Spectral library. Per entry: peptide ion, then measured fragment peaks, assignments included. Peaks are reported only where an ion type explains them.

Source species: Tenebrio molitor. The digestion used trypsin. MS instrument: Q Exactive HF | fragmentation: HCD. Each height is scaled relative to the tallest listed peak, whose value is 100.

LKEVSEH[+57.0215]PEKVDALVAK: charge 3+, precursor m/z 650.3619
110.07	14	imm. H
129.10	100	y1-H2O
130.09	8	y1-NH3
147.11	16	y1
200.14	3	y2-H2O
201.12	3	y2-NH3
218.15	16	y2
242.19	10	b2
286.14	4	internal VDA
317.22	5	y3
371.23	6	b3
501.34	4	y5
612.67	9	y16³⁺
632.36	5	y11²⁺
740.39	7	y13²⁺
760.39	3	b13²⁺
789.93	11	y14²⁺
845.44	6	y15-H2O²⁺
854.45	28	y15²⁺
918.49	3	y16²⁺
1069.63	13	y10
Estimated probability: 0.85

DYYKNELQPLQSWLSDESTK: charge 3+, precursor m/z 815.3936
129.10	68	y1-H2O
130.09	20	y1-NH3
136.08	100	imm. Y
147.11	36	y1
159.09	62	y3-H2O²⁺
251.10	50	a2
279.10	25	b2
339.20	48	internal LQP
464.23	26	y4
579.26	23	y5
666.29	71	y6
695.85	19	y12²⁺
779.38	70	y7
813.34	39	b6
926.43	21	b7
965.45	40	y8
993.48	26	y17-NH3²⁺
1037.47	21	b8-NH3
1052.49	71	y9
1054.49	50	b8
1163.53	38	y10-NH3
1180.55	33	y10
1390.69	32	y12
Estimated probability: 0.99